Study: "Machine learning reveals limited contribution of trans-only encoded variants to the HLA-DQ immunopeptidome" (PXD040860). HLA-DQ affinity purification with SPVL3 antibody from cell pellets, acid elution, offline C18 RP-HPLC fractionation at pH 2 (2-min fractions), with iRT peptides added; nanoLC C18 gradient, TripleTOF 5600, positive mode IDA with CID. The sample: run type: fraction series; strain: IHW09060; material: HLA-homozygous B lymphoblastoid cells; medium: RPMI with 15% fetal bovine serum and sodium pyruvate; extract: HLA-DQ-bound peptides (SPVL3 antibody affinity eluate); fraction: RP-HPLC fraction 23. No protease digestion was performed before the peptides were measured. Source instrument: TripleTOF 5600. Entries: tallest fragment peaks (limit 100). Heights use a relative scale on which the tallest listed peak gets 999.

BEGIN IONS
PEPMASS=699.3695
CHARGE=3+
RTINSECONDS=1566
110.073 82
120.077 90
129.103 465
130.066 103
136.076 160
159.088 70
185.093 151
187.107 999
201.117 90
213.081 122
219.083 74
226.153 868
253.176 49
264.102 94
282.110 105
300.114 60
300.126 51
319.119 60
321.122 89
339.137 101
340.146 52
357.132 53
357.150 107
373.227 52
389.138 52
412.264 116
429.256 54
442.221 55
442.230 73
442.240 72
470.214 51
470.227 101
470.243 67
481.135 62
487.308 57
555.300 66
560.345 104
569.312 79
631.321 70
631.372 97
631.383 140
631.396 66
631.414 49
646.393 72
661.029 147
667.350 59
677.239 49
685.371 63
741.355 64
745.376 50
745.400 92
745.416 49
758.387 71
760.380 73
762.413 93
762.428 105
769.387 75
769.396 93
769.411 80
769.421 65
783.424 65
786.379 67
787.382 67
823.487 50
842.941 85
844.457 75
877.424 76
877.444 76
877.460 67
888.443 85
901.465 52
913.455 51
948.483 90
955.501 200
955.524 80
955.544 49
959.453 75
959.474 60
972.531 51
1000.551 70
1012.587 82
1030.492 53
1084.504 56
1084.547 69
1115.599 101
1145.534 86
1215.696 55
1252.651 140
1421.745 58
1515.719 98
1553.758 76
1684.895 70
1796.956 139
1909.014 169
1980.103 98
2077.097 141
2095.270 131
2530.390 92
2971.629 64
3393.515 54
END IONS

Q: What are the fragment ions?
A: 187.107 is y2, 412.264 is y4, 745.376 is y7, 844.457 is y8, 1084.504 is y10, 1796.956 is y17, 661.029 is y19+++, 213.081 is b2, 300.114 is b3, 357.132 is b4, 470.227 is b5, 685.371 is b7, 786.379 is b8, 1012.587 is b10, 1115.599 is b11, 1252.651 is b12, 769.387 is b15++, 1684.895 is b16, 842.941 is b16++, 955.501 is b18++, 282.110 is b3-H2O, 339.137 is b4-H2O, 667.350 is b7-H2O, 760.380 is b15-H2O++, 185.093 is a2, 442.230 is a5, 340.146 is int CHV, 373.227 is int FPK, 110.073 is imm(H), 787.382 is b8 M+1

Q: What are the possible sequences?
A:
#1 DPSGLSKTIICHVEGFPKPA | near certain